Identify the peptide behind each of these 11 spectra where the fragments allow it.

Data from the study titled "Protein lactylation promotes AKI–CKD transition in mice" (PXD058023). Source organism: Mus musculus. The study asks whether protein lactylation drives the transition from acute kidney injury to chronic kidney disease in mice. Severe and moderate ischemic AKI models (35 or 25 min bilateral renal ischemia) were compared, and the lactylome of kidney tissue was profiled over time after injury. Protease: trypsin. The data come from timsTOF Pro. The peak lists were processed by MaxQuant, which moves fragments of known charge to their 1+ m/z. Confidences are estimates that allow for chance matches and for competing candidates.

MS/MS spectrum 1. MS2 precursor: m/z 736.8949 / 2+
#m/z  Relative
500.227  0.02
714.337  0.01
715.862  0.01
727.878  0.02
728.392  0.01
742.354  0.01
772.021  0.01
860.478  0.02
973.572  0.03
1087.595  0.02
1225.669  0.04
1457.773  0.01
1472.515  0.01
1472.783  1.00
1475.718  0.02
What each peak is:
y7: 860.478
y8: 973.572
y9: 1087.595
b4: 500.227
b6: 742.354
prec-NH3++: 728.392
prec: 1472.783
Candidate: TFHNLEGSVVK[+86.0368]R
Confidence in the match: doubtful

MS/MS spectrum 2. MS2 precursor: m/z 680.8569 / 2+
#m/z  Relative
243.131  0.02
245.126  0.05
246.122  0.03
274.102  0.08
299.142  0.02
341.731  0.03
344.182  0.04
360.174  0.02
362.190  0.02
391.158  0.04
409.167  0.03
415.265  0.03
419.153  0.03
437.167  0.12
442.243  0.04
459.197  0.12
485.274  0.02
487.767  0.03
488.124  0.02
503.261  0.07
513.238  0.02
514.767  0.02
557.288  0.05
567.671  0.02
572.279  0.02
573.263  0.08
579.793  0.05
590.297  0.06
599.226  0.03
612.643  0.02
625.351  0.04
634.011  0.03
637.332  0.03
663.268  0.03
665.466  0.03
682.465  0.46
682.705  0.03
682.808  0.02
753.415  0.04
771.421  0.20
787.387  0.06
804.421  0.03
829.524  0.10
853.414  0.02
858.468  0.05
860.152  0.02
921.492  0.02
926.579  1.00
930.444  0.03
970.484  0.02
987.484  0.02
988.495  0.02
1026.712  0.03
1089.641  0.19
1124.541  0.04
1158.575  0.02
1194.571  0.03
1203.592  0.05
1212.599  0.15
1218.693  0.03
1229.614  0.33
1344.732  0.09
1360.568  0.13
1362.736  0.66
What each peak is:
y4: 503.261
y5: 590.297
y6: 804.421
b2: 243.131
b3: 344.182
b5: 557.288
b6: 771.421
b7: 858.468
b9: 1158.575
b9++: 579.793
b10: 1229.614
y5-H2O: 572.279
y5-NH3: 573.263
y6-NH3: 787.387
b6-H2O: 753.415
b10-NH3: 1212.599
int SWNA: 459.197
Candidate: IETVNK[+86.0368]SWNAL
Confidence in the match: fairly confident

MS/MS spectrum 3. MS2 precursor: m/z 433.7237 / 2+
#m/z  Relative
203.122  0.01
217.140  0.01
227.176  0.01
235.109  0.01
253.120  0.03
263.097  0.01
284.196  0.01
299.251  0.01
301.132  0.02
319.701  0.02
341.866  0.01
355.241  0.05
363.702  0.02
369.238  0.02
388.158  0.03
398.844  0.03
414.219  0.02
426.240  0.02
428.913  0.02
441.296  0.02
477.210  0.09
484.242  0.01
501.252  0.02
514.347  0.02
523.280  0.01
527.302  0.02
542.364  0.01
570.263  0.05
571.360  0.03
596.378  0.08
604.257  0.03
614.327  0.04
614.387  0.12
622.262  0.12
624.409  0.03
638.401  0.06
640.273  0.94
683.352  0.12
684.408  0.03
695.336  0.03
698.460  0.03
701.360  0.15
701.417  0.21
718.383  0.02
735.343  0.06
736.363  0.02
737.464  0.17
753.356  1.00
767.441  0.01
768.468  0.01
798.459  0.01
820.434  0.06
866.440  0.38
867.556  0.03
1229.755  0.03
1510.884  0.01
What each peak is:
y2: 253.120
y4: 477.210
y5: 640.273
y6: 753.356
b2: 227.176
b4: 527.302
b5: 614.327
b6: 701.360
y2-H2O: 235.109
y5-H2O: 622.262
y6-H2O: 735.343
b6-H2O: 683.352
prec: 866.440
int YH: 301.132
Candidate: ILYHSSF
Confidence in the match: confident

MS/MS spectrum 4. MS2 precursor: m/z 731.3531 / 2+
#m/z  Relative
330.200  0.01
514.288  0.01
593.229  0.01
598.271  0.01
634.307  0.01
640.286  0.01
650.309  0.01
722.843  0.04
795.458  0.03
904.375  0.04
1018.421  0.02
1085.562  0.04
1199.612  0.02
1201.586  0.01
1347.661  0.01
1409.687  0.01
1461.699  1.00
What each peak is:
y8: 1085.562
y9: 1199.612
prec-NH3++: 722.843
prec: 1461.699
Candidate: DFNPKHFLDDK[+86.0368]
Confidence in the match: doubtful
Alternative assignments: DFNPK[+86.0368]HFLDDK - doubtful

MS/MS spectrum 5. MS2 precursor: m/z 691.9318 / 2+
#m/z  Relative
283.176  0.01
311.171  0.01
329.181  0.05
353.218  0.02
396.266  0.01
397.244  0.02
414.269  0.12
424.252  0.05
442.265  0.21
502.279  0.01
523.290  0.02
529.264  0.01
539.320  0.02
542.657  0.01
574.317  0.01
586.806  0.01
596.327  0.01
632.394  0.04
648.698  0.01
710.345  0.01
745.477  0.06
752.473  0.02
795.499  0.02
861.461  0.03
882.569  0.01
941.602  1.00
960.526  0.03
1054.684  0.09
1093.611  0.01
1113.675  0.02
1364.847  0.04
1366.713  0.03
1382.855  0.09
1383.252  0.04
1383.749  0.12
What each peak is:
y5: 632.394
y6: 745.477
y8: 941.602
y9: 1054.684
b4: 329.181
b5: 442.265
b6: 539.320
b4-H2O: 311.171
b5-H2O: 424.252
a5: 414.269
prec: 1382.855
Candidate: GASLLPVLTK[+86.0368]AVK
Confidence in the match: doubtful

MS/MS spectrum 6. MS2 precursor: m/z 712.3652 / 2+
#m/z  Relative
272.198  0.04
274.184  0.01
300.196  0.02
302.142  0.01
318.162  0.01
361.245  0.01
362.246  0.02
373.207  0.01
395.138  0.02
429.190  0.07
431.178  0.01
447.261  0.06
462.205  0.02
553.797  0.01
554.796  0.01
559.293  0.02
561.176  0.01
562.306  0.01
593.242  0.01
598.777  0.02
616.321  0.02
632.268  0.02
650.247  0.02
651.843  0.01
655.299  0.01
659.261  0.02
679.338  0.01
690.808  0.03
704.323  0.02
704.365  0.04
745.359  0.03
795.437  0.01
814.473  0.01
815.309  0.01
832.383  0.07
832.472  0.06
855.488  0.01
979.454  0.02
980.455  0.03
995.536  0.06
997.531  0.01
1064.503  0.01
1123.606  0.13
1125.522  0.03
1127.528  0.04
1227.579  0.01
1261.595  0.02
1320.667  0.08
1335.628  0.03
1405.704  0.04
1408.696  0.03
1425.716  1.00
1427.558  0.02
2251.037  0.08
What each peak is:
y2: 361.245
y6: 832.472
y7: 995.536
y8: 1123.606
y8++: 562.306
b3: 429.190
y6-H2O: 814.473
y8-NH3++: 553.797
Candidate: NWQYQETIKK[+86.0368]
Confidence in the match: doubtful
Alternative assignments: NWQYQETIK[+86.0368]K - doubtful

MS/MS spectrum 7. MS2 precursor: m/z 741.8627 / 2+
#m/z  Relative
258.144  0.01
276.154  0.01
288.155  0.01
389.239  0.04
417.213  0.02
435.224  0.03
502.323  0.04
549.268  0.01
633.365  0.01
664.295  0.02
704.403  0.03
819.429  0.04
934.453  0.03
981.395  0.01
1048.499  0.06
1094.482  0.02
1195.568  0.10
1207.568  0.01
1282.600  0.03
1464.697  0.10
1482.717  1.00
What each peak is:
y2: 276.154
y3: 389.239
y4: 502.323
y5: 633.365
y6: 704.403
y7: 819.429
y8: 934.453
y9: 1048.499
y10: 1195.568
y11: 1282.600
b2: 288.155
b3: 435.224
b4: 549.268
b5: 664.295
b8: 981.395
b9: 1094.482
b10: 1207.568
y2-H2O: 258.144
b3-H2O: 417.213
prec: 1482.717
Candidate: K[+72.0211]SFNDDAMLIEK
Confidence in the match: fairly confident

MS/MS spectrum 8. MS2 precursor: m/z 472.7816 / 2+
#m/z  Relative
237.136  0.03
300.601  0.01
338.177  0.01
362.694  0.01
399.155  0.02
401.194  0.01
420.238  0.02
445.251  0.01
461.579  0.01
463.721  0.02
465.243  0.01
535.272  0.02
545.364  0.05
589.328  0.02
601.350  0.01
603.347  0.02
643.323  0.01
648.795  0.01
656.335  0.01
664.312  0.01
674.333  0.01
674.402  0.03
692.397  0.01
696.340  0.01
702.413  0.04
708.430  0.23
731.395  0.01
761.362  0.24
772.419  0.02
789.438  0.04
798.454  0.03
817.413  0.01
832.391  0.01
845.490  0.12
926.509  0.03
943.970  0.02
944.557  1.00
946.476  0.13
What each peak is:
y4: 545.364
y5: 708.430
y6: 845.490
b2: 237.136
b6: 798.454
prec: 944.557
Candidate: VHYAIK[+86.0368]K
Confidence in the match: fairly confident

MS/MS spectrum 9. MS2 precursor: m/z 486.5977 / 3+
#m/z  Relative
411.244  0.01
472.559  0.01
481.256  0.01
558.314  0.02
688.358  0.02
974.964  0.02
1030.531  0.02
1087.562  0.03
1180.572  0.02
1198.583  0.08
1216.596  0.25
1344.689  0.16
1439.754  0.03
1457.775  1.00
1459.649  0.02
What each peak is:
y3: 411.244
y4: 558.314
y7: 1030.531
y8: 1087.562
y9: 1216.596
y10: 1344.689
y9-H2O: 1198.583
prec: 1457.775
Candidate: IKEGEK[+86.0368]EFHVR
Confidence in the match: fairly confident

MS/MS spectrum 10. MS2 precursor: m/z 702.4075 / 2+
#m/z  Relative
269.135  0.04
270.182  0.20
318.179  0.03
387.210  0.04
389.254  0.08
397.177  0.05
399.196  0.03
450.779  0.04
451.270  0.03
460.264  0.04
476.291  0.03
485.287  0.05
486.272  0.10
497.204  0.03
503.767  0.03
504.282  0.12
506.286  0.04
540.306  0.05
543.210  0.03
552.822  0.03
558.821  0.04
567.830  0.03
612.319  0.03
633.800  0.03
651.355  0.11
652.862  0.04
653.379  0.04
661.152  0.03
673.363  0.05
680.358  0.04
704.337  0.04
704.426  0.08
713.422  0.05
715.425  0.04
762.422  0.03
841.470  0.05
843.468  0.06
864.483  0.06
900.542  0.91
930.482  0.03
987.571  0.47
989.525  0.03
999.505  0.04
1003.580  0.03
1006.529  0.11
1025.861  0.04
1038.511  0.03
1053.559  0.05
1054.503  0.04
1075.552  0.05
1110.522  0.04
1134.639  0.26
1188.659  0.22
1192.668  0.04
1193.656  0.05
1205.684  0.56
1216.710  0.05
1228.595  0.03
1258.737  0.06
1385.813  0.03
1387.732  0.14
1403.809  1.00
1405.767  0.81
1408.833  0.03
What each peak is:
y5: 704.426
y7: 900.542
y7++: 450.779
y8: 987.571
y9: 1134.639
y9++: 567.830
y10: 1205.684
b3: 270.182
b5: 504.282
b9: 930.482
y8-H2O++: 485.287
y9-H2O++: 558.821
y10-NH3: 1188.659
b5-H2O: 486.272
a5: 476.291
prec: 1403.809
int VAF: 318.179
int PVTEL: 540.306
Candidate: VVAFSPVTELK[+86.0368]K
Confidence in the match: tentative
Alternative assignments: VVAFSPVTELKK[+86.0368] - tentative

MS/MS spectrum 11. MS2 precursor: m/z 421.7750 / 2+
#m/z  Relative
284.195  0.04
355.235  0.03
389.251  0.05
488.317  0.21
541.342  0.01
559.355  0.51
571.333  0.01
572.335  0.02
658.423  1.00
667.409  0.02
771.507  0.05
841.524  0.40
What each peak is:
y2: 389.251
y3: 488.317
y4: 559.355
y5: 658.423
y6: 771.507
b3: 284.195
b4: 355.235
y4-H2O: 541.342
Candidate: ALVAVK[+86.0368]R
Confidence in the match: fairly confident